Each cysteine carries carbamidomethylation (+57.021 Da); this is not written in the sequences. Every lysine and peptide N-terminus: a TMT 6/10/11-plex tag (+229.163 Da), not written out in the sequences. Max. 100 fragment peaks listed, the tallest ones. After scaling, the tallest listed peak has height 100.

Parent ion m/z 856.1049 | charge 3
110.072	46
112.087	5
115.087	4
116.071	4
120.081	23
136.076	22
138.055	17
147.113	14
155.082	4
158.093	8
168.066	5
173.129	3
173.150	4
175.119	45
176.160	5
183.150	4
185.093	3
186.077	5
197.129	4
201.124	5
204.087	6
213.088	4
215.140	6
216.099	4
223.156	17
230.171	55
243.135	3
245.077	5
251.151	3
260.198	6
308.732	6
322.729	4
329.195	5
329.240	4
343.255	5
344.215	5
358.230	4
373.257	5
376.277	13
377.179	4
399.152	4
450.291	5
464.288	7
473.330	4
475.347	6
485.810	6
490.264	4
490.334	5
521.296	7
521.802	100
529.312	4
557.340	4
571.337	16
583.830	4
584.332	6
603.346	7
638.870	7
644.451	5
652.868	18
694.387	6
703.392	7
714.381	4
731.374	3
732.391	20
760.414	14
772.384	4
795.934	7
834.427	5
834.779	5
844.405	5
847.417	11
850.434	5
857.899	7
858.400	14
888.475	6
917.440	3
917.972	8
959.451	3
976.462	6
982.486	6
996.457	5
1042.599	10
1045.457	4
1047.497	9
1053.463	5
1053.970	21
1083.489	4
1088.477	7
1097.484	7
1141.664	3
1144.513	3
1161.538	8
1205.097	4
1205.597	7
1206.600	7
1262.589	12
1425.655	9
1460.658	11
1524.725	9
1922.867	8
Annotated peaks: y1 175.119; y3 377.179; y4 490.264; y5 603.346; y6 732.391; y7 847.417; y8 976.462; y9 1047.497; y10 1161.538; y11 1262.589; y12 1425.655; y13 1524.725; y17 1922.867; b2 644.451; b2(2+) 322.729; b5(2+) 464.288; b6 1042.599; b6(2+) 521.802; b7 1141.664; b7(2+) 571.337; b8(2+) 652.868; b9(2+) 703.392; b10(2+) 760.414; b11(2+) 795.934; b13(2+) 917.972; b14(2+) 982.486; y1-NH3 158.093; y6-H2O 714.381; y10-NH3 1144.513; b9-H2O(2+) 694.387; parent-NH3(3+) 850.434; internal PG 155.082; internal LS-CO 173.129; internal LS 201.124; internal EL-CO 215.140; internal TN 216.099; internal EL 243.135; internal ED 245.077; internal PGED 399.152; immonium R-NH3 112.087; immonium Y 136.076; cleaved tag 230.171
Candidates, best first:
#1 GKPGEDVYTNAEDELLSDR (prob. 99%)
Modifications: only the fixed ones | Formula: C104[13C]8H178N26[15N]2O40 | Backbone bonds with an ion: 14 of 18 | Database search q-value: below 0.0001 | Protein match: Protein BCCIP homolog (CG9286, Q9VFR0) | Position in protein: 223-241 | Organism: Drosophila melanogaster | Measured neutral mass: 2565.293 Da | Residues the ladder does not order: G1-K2, P3-E5, S17-D18

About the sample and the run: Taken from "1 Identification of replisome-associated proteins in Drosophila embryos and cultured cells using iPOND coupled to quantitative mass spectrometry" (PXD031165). Sample species: Drosophila melanogaster. Recorded for this sample: extract: iPOND streptavidin pull-down of EdU-labelled nascent chromatin; multiplexed conditions: EdU pulse and thymidine chase replicates. The proteins were cleaved with trypsin. The fragments were produced by HCD.